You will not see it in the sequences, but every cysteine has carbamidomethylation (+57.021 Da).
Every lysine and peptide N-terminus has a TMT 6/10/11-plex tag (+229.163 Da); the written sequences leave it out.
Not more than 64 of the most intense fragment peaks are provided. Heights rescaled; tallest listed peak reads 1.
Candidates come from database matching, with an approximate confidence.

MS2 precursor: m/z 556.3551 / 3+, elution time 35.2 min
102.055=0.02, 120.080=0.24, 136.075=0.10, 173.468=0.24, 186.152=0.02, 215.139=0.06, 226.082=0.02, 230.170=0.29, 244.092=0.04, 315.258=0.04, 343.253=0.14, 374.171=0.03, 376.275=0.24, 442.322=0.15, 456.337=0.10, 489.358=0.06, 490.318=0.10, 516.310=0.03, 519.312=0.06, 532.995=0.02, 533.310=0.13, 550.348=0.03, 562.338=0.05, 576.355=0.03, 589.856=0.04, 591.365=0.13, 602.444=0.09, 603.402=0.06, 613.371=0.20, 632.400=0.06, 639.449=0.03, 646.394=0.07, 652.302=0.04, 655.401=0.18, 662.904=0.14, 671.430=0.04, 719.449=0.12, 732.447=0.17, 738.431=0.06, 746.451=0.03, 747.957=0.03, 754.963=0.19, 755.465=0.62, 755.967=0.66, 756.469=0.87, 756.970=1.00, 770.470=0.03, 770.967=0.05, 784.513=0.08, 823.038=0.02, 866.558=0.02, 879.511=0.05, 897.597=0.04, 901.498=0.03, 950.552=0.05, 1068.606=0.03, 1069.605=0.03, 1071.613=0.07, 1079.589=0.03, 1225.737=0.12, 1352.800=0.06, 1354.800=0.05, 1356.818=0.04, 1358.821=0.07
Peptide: LVPVYIELLK with a sodium ion in place of a proton (+21.982 Da); the site is not settled
Match probability: 0.90
Source protein: 5-methyltetrahydropteroyltriglutamate--homocysteine S-methyltransferase (CTHT_0023250, G0S4R4)
Fragment annotation:
immonium Y	136.08
cleaved tag	230.17
a(1)	315.26
b(1)	343.25
y(1)	376.28
b(2)	442.32
y(2)	489.36
p-H2O^3+	550.35
y(3)	602.44
y(8)^2+	613.37
y(9)^2+	662.90
y(5)	866.56
y(8)	1225.74

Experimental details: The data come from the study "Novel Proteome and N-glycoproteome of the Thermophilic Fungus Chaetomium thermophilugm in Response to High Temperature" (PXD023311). The sample originates from Thermochaetoides thermophila. Digestion: trypsin. Fragmentation was carried out by HCD, with Q Exactive Plus as the instrument.